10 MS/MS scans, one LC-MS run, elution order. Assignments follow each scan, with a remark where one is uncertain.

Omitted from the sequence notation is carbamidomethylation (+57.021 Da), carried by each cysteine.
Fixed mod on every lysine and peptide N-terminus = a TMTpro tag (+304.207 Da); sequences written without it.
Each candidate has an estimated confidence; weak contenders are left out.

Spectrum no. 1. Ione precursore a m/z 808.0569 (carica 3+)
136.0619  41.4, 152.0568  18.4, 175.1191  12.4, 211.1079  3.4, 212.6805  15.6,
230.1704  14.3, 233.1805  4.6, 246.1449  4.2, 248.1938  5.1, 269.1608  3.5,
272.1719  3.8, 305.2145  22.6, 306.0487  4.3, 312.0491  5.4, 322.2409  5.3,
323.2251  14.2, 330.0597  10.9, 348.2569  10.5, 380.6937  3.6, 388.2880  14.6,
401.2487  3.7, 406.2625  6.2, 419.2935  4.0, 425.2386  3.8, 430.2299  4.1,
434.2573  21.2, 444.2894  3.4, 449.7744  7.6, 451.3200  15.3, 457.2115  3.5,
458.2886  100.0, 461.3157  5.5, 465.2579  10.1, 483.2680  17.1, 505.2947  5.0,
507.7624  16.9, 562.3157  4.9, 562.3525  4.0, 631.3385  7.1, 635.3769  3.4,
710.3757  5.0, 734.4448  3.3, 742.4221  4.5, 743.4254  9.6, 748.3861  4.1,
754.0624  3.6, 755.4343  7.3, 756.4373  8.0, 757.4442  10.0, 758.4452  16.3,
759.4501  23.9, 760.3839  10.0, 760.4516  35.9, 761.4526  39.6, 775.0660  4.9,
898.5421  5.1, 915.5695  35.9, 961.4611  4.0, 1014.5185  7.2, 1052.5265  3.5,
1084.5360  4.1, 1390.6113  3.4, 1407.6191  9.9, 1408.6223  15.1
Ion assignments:
ion	m/z
whole tag	305.2145
y5-NH3++	401.2487
a1+	406.2625
b1+	434.2573
y6-NH3++	449.7744
y1+	451.3200
y6++	458.2886
internal-PGPGR	465.2579
b2+	505.2947
b3+	562.3157
b4-H3PO4+	631.3385
b5-H3PO4+	760.3839
y6-NH3+	898.5421
y6+	915.5695
b12-H3PO4+	1407.6191
b12-H3PO4+ 13C	1408.6223
Top hit: EAGS[+79.9663]EAESSSADPGPGRK selected as M+2
Conf.: 0.55
Lower-ranked matches: none

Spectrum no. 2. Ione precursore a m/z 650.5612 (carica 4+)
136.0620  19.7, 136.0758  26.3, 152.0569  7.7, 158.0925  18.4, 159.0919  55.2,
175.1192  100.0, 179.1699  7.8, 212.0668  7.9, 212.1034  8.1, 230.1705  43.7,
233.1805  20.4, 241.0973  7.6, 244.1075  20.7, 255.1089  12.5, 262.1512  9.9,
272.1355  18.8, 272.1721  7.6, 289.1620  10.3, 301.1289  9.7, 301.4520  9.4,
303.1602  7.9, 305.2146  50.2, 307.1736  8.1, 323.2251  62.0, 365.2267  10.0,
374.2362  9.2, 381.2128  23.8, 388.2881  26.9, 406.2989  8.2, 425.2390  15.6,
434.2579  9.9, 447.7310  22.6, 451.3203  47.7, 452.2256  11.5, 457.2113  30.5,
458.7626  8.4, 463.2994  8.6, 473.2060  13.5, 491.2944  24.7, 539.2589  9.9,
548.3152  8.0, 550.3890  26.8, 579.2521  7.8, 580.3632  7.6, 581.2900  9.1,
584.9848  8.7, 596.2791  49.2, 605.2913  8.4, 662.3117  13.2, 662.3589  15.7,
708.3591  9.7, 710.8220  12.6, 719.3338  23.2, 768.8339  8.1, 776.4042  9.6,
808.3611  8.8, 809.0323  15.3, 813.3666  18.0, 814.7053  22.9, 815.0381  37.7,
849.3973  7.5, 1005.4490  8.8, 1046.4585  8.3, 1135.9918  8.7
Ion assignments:
ion	m/z
imm Y	136.0758
y1-NH3+	158.0925
imm W	159.0919
y1+	175.1192
y2-NH3+	272.1355
y2+	289.1620
whole tag	305.2146
y3+	452.2256
a1+	463.2994
b1+	491.2944
b2+	548.3152
b7++	581.2900
b3+	662.3589
b4+	776.4042
b18+++	808.3611
Top hit: WGNNNRDNNNSNNRGNYNR selected as M+2
Conf.: 0.85
Lower-ranked matches: none
Chemical formula: C97[13C]7H158N40[15N]2O37; Bonds covered: 8 of 18; From protein: Heterogeneous nuclear ribonucleoprotein U-like protein 1 (Hnrnpul1, Q8VDM6); Residues whose order the peaks leave open: N5-D7, N8-N16

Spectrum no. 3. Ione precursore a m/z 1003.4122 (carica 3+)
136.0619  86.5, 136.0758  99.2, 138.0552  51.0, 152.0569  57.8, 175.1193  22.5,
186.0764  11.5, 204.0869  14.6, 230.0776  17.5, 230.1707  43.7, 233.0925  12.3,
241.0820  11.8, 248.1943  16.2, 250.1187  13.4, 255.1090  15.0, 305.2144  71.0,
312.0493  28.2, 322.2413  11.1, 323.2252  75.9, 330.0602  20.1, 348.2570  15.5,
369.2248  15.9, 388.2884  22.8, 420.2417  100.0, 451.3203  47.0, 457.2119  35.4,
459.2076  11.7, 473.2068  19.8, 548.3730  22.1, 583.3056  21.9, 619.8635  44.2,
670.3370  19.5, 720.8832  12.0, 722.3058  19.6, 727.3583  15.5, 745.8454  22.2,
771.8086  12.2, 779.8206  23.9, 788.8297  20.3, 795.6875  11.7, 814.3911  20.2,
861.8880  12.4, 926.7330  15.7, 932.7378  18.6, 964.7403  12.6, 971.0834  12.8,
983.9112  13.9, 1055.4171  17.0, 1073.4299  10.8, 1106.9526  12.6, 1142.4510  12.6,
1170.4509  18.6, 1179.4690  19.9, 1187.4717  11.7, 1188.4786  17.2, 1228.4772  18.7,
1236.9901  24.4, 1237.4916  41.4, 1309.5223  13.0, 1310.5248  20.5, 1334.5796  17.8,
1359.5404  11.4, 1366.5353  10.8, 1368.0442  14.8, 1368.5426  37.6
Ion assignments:
ion	m/z
imm Y	136.0758
y2-H2O+	230.0776
whole tag	305.2144
b1+	420.2417
b2+	583.3056
b3+	670.3370
b4+	727.3583
b11++	745.8454
b5+	814.3911
b13-H3PO4++	861.8880
y8-H2O+	1055.4171
y8+	1073.4299
y10-NH3+	1170.4509
y10+	1187.4717
y10+ 13C	1188.4786
b10+	1334.5796
Top hit: DYSGSQGGYDRYS[+79.9663]GGNYRDNYDN selected as M+1
Conf.: 0.80
Lower-ranked matches: DYSGSQGGYDRY[+79.9663]SGGNYRDNYDN selected as M+1 (prob. 0.05)
From protein: RNA-binding protein 3 (Rbm3, O89086)

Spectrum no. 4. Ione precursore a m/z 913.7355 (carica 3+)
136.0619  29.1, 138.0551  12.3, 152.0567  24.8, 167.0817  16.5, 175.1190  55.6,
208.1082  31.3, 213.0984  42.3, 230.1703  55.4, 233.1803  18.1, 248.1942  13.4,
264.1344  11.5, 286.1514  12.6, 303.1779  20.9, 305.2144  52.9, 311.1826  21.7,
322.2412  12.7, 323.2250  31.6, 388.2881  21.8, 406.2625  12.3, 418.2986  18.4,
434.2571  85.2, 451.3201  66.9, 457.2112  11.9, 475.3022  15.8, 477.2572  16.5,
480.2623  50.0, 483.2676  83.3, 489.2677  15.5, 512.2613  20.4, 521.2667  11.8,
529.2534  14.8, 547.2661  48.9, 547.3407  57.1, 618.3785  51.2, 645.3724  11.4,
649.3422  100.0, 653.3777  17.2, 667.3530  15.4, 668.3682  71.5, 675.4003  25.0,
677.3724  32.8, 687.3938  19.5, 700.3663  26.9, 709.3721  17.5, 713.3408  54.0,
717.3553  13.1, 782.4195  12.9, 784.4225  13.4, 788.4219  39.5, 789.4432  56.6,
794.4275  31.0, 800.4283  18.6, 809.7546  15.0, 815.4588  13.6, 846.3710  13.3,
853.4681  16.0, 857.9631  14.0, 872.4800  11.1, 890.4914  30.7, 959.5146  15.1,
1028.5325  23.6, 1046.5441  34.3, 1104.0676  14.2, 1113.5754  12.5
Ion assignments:
ion	m/z
y1+	175.1190
y2-NH3+	286.1514
y2+	303.1779
whole tag	305.2144
internal-PGR	311.1826
a1+	406.2625
b1+	434.2571
y4-CH4SO+	483.2676
y9-H3PO4++	512.2613
y4-H2O+	529.2534
y4+	547.2661
b2+	547.3407
b3+	618.3785
b4+	675.4003
y6-H3PO4+	713.3408
b5+	789.4432
b6-H2O+	872.4800
b6+	890.4914
b7-H2O+	959.5146
b8-H3PO4+	1046.5441
Top hit: ELAGNTSS[+79.9663]PPLS[+79.9663]PGRPS[+79.9663]PM[+15.9949]QR
Conf.: 0.60
Lower-ranked matches: ELAGNTS[+79.9663]S[+79.9663]PPLSPGRPS[+79.9663]PM[+15.9949]QR (prob. 0.20); ELAGNTS[+79.9663]SPPLS[+79.9663]PGRPS[+79.9663]PM[+15.9949]QR (prob. 0.15)
From protein: BCL11 transcription factor A (Bcl11a, Q9QYE3)

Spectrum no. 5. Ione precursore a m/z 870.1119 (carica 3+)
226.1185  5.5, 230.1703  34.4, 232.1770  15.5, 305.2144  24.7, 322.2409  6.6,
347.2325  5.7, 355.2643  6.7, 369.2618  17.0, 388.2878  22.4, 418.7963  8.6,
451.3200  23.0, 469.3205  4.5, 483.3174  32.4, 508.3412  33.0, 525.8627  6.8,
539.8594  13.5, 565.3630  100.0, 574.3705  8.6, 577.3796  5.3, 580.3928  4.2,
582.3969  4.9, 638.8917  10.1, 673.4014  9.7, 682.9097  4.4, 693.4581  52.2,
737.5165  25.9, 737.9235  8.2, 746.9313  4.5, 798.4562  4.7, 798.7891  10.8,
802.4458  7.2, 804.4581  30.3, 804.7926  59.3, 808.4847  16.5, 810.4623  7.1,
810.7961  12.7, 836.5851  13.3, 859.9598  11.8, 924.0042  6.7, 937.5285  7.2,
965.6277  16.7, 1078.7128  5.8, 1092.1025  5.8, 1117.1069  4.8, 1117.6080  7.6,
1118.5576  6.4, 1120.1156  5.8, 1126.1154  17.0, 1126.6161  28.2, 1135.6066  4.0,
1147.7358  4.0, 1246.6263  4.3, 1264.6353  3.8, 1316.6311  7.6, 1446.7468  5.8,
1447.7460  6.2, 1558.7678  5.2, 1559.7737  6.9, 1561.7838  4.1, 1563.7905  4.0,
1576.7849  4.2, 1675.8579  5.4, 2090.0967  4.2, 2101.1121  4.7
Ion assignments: none
Top hit: not identified

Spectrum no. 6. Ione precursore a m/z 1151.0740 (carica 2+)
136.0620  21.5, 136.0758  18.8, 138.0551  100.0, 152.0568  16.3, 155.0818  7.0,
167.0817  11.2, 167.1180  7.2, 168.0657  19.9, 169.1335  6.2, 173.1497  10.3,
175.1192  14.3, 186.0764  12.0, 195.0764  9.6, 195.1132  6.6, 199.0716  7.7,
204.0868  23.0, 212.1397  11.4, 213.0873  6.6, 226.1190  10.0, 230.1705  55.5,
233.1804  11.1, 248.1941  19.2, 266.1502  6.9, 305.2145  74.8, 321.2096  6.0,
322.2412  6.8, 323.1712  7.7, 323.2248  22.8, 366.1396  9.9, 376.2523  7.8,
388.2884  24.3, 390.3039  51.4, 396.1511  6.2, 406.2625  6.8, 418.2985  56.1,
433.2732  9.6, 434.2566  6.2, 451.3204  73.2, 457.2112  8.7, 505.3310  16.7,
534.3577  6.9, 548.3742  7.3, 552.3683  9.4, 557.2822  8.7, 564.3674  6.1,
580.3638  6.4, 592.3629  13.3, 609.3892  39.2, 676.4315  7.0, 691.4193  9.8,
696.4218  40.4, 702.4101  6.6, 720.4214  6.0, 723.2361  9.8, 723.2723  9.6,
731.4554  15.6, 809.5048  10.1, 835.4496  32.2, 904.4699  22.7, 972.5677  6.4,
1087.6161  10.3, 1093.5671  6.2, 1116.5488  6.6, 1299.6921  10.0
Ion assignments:
ion	m/z
imm Y	136.0758
whole tag	305.2145
a1+	390.3039
b1+	418.2985
y1+	451.3204
b2+	505.3310
y2-H2O+	534.3577
y2+	552.3683
a3+	564.3674
b3+	592.3629
y3+	609.3892
y4+	696.4218
b4-H2O+	702.4101
b4+	720.4214
y5+	809.5048
b5+	835.4496
b6-H3PO4+	904.4699
y6+	972.5677
b8-H3PO4+	1116.5488
Top hit: ISSQDS[+79.9663]PDNYLSGTK selected as M+1
Conf.: 0.98
Lower-ranked matches: none
Chemical formula: C83[13C]14H157N20[15N]4O37P; Bonds covered: 11 of 14; From protein: Cell division cycle-associated protein 2 (Cdca2, Q14B71); Residues whose order the peaks leave open: S6-N9

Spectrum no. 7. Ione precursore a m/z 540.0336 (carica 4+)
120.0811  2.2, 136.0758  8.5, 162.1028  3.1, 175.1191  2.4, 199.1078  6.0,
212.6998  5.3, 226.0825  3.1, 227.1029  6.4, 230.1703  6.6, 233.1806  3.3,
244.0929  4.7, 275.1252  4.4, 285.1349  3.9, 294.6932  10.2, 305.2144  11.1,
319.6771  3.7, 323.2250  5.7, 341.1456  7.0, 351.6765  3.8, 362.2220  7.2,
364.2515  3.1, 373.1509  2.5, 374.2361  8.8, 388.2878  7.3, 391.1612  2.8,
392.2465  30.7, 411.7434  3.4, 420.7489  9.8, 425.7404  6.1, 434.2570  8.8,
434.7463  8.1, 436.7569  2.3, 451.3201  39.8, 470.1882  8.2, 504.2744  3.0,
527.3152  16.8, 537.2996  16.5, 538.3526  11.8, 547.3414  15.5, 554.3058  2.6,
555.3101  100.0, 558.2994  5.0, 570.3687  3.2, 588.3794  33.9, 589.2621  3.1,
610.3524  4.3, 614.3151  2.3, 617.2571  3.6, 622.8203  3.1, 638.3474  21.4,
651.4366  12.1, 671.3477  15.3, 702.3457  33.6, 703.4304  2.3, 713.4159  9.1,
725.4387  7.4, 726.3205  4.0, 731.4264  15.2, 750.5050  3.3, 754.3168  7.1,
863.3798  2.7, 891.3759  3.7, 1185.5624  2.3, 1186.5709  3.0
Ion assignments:
ion	m/z
imm F	120.0811
imm Y	136.0758
internal-PE-CO	199.1078
internal-EN-H2O	226.0825
internal-PE	227.1029
internal-EN	244.0929
internal-HH	275.1252
internal-FH	285.1349
y2++	294.6932
whole tag	305.2144
internal-PEN	341.1456
a1+	364.2515
internal-NEF-H2O	373.1509
internal-NEF	391.1612
b1+	392.2465
y4++	436.7569
y1+	451.3201
internal-PENE	470.1882
a2+	527.3152
b2-H2O+	537.2996
b2+	555.3101
y6++	558.2994
y2-H2O+	570.3687
y2+	588.3794
internal-PENEF	617.2571
y7++	622.8203
b3-CH4SO+	638.3474
y8++	671.3477
b3+	702.3457
y3+	725.4387
internal-PENEFH	754.3168
Top hit: SYM[+15.9949]IPENEFHHK selected as M+1
Conf.: 0.99
Lower-ranked matches: none
Chemical formula: C85[13C]14H148N20[15N]4O27S; Bonds covered: 10 of 11; From protein: THO complex subunit 2 (Thoc2l, E9Q5E2); Residues whose order the peaks leave open: N7-E8

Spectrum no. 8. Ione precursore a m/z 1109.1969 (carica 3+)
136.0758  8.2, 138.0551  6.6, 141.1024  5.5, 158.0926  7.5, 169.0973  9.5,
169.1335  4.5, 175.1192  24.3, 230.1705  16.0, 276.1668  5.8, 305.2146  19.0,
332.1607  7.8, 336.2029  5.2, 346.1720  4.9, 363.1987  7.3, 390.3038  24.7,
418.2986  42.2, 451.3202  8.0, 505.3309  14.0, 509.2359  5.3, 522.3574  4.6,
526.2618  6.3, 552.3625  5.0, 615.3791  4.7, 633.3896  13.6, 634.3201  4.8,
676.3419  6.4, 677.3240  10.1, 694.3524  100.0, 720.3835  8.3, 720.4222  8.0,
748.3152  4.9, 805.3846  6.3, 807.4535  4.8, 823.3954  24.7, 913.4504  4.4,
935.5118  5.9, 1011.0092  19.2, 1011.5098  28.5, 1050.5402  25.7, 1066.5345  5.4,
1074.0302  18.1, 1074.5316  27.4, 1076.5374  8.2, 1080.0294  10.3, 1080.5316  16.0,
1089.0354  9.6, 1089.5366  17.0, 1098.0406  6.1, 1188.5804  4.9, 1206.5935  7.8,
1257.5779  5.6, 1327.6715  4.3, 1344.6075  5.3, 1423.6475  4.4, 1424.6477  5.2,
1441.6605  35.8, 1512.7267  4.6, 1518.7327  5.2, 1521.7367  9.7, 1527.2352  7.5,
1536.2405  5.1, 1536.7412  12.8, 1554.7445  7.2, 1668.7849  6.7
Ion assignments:
ion	m/z
imm Y	136.0758
internal-PA-CO	141.1024
y1-NH3+	158.0926
internal-PA	169.0973
y1+	175.1192
y2+	276.1668
whole tag	305.2146
internal-PSF	332.1607
y3-NH3+	346.1720
y3+	363.1987
a1+	390.3038
b1+	418.2986
b2+	505.3309
y4-NH3+	509.2359
y4+	526.2618
b3-H2O+	615.3791
b3+	633.3896
y6-H2O+	676.3419
y6-NH3+	677.3240
y6+	694.3524
b4+	720.4222
y7-H2O+	805.3846
b5+	807.4535
y7+	823.3954
b6+	935.5118
y18++	1011.0092
y18++ 13C	1011.5098
b7+	1050.5402
y20-H3PO4++	1089.0354
y20-H3PO4++ 13C	1089.5366
b9-H3PO4+	1206.5935
y11+	1257.5779
y12+	1344.6075
y13-H2O+	1423.6475
y13-H2O+ 13C	1424.6477
y13+	1441.6605
y14-H2O+	1536.7412
y14+	1554.7445
y15+	1668.7849
Top hit: LSQSSQDSS[+79.9663]PVRNLPSFGTEEPAYSTR selected as M+1
Conf.: 0.85
Lower-ranked matches: LSQSSQDS[+79.9663]SPVRNLPSFGTEEPAYSTR selected as M+1 (prob. 0.10)
Chemical formula: C132[13C]7H220N37[15N]2O53P; Bonds covered: 19 of 26; From protein: Histone acetyltransferase KAT7 (Kat7, Q5SVQ0); Residues whose order the peaks leave open: S8-S9, P10-R12, F17-E20, P22-A23

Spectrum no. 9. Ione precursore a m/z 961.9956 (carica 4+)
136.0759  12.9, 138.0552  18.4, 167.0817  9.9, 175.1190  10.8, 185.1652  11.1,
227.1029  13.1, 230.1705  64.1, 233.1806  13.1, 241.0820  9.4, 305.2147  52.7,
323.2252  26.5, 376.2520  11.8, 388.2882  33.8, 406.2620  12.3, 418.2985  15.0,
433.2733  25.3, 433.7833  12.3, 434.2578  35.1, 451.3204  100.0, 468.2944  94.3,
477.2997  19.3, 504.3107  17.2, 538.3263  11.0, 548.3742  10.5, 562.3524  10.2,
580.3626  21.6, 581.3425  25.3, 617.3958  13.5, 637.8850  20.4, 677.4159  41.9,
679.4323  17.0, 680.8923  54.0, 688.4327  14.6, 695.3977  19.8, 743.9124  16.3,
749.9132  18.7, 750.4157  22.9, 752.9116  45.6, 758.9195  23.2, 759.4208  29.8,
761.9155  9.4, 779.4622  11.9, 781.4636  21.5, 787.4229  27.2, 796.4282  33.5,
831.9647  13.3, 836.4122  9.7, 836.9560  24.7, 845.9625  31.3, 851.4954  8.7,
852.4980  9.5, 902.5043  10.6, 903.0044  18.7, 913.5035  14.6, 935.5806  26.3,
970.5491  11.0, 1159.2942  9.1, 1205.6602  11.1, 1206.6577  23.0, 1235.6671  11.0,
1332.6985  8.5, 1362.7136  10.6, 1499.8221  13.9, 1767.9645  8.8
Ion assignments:
ion	m/z
internal-PE	227.1029
whole tag	305.2147
a1+	406.2620
b2++	433.7833
b1+	434.2578
y1+	451.3204
b3-H3PO4++	468.2944
y6++	538.3263
y2-H2O+	562.3524
y2+	580.3626
b5-H3PO4++	581.3425
b6-H3PO4++	637.8850
y3+	677.4159
y9++	680.8923
b7-H3PO4++	695.3977
b8-H3PO4++	752.9116
y11-H3PO4++	758.9195
y11-H3PO4++ 13C	759.4208
b9-H3PO4++	796.4282
b9-H2O++	836.4122
b10-H3PO4++	845.9625
b11-H3PO4++	902.5043
b11-H3PO4++ 13C	903.0044
b3-H3PO4+	935.5806
Top hit: EKS[+79.9663]PEIDDSVIVIDSS[+79.9663]PTSIREPEK selected as M+2
Conf.: 0.80
Lower-ranked matches: EKS[+79.9663]PEIDDSVIVIDS[+79.9663]SPTSIREPEK selected as M+2 (prob. 0.15)
From protein: ATPase family AAA domain-containing protein 5 (Atad5, Q4QY64)

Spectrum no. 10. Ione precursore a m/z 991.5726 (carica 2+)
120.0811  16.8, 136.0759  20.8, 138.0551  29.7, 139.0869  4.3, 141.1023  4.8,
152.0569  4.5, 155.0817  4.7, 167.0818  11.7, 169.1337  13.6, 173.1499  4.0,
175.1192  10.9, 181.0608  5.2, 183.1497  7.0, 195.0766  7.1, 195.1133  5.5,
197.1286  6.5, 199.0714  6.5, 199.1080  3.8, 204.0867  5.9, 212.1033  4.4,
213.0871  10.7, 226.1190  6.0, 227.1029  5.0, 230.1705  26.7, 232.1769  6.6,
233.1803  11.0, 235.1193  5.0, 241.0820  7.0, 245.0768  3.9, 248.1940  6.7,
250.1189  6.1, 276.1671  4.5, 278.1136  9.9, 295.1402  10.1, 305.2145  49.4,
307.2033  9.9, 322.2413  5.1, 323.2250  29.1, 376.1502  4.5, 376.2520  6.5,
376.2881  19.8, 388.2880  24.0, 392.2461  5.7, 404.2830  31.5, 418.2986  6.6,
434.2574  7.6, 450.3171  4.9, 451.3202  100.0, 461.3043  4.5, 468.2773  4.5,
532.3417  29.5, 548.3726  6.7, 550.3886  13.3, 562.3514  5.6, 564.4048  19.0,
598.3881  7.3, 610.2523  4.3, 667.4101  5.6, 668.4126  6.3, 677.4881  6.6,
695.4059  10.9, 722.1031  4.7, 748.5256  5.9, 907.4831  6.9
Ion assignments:
ion	m/z
imm Y	136.0759
whole tag	305.2145
internal-YPD	376.1502
a1+	376.2881
b1+	404.2830
y1+	451.3202
b2+	532.3417
y2+	564.4048
internal-PDYYA	610.2523
a3+	667.4101
a3+ 13C	668.4126
y3+	677.4881
b3+	695.4059
y4+	748.5256
b5+	907.4831
Top hit: VQYPDYYAIIK selected as M+1
Conf.: 0.99
Lower-ranked matches: none
Chemical formula: C83[13C]14H147N15[15N]4O24; Bonds covered: 8 of 10; From protein: Protein polybromo-1 (Pbrm1, Q8BSQ9); Residues whose order the peaks leave open: P4-D5

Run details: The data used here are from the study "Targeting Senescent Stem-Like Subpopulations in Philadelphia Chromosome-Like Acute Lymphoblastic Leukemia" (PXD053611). Species of origin: Mus musculus. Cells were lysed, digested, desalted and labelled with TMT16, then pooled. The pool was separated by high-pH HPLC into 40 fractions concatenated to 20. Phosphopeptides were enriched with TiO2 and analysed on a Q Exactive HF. Proteins were cut into peptides with trypsin. Spectra were acquired by HCD fragmentation; the instrument was Q Exactive HF.